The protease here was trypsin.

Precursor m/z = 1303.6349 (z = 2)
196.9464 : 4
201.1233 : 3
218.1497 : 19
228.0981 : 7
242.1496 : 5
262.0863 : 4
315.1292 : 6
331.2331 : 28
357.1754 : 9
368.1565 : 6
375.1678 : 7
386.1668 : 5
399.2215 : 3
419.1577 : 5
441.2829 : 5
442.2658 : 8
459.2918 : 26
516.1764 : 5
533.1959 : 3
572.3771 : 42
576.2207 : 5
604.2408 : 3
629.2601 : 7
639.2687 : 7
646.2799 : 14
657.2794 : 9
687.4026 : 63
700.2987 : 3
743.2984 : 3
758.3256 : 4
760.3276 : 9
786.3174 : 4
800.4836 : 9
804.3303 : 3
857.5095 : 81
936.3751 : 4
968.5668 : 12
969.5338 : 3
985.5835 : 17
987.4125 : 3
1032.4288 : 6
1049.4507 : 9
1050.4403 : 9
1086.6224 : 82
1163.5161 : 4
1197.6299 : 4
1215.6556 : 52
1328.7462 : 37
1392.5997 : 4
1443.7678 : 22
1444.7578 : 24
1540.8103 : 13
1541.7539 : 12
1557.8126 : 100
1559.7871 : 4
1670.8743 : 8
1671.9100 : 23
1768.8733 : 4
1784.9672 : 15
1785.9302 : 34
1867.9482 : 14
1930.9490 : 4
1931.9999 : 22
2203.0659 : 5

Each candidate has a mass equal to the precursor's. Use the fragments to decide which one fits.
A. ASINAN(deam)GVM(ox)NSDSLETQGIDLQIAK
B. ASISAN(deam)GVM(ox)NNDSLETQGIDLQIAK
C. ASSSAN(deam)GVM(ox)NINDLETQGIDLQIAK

(C)

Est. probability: 98%
What each peak is: {"218.1497": "y2+", "331.2331": "y3+", "459.2918": "y4+", "572.3771": "y5+", "687.4026": "y6+", "800.4836": "y7+", "857.5095": "y8+", "985.5835": "y9+", "1086.6224": "y10+", "1215.6556": "y11+", "1328.7462": "y12+", "1443.7678": "y13+", "1557.8126": "y14+", "1670.8743": "y15+", "1784.9672": "y16+", "1931.9999": "y17+", "2203.0659": "y20+", "576.2207": "b7+", "936.3751": "b10+", "1049.4507": "b11+", "1163.5161": "b12+", "201.1233": "y2-NH3+", "441.2829": "y4-H2O+", "442.2658": "y4-NH3+", "1197.6299": "y11-H2O+", "1540.8103": "y14-NH3+", "228.0981": "b3-H2O+", "315.1292": "b4-H2O+", "386.1668": "b5-H2O+", "657.2794": "b8-H2O+", "758.3256": "b9-CH4SO+", "804.3303": "b9-H2O+", "1032.4288": "b11-NH3+", "242.1496": "internal-LQ", "262.0863": "internal-M(ox)N", "357.1754": "internal-DLQ", "375.1678": "internal-M(ox)NI", "399.2215": "internal-GIDL", "419.1577": "internal-N(deam)GVM(ox)"}